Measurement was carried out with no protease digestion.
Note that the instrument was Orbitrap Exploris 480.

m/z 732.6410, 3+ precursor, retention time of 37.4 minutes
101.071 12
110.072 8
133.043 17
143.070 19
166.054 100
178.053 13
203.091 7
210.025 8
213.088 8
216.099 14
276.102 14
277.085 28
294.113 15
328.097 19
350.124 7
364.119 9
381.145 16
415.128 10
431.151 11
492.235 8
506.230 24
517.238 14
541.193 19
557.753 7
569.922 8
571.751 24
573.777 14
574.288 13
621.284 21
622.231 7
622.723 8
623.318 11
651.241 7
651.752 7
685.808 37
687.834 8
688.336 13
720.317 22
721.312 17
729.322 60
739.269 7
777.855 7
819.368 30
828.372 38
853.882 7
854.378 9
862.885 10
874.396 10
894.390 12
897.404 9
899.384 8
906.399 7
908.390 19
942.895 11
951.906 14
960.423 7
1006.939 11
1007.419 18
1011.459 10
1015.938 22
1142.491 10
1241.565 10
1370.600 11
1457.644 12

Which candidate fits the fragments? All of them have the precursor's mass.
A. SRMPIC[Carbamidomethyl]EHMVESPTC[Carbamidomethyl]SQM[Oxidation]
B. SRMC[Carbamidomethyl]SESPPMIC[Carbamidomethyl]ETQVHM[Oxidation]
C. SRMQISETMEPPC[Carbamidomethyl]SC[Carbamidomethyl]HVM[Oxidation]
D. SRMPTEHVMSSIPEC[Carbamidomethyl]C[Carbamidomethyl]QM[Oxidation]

Answer A: SRMPIC[Carbamidomethyl]EHMVESPTC[Carbamidomethyl]SQM[Oxidation]. Matched b and y ions stand at 20 for A, 2 for B, 2 for C and 4 for D.

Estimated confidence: 99%
Ions assigned: 101.071: Imm-Q, 110.072: Imm-H, 133.043: Imm-C(cam), 166.054: y1, 216.099: SQ internal, 276.102: y2-H2O, 277.085: y2-NH3, 294.113: y2, 364.119: y3-NH3, 381.145: y3, 506.230: b8²⁺, 571.751: b9²⁺, 621.284: b10²⁺, 685.808: b11²⁺, 720.317: b12-H2O²⁺, 729.322: b12²⁺, 739.269: y6, 777.855: b13²⁺, 819.368: b14-H2O²⁺, 828.372: b14²⁺, 874.396: b7, 899.384: b15-H2O²⁺, 908.390: b15²⁺, 942.895: b16-H2O²⁺, 951.906: b16²⁺, 1006.939: b17-H2O²⁺, 1007.419: b17-NH3²⁺, 1011.459: b8, 1015.938: b17²⁺, 1142.491: b9, 1241.565: b10, 1370.600: b11, 1457.644: b12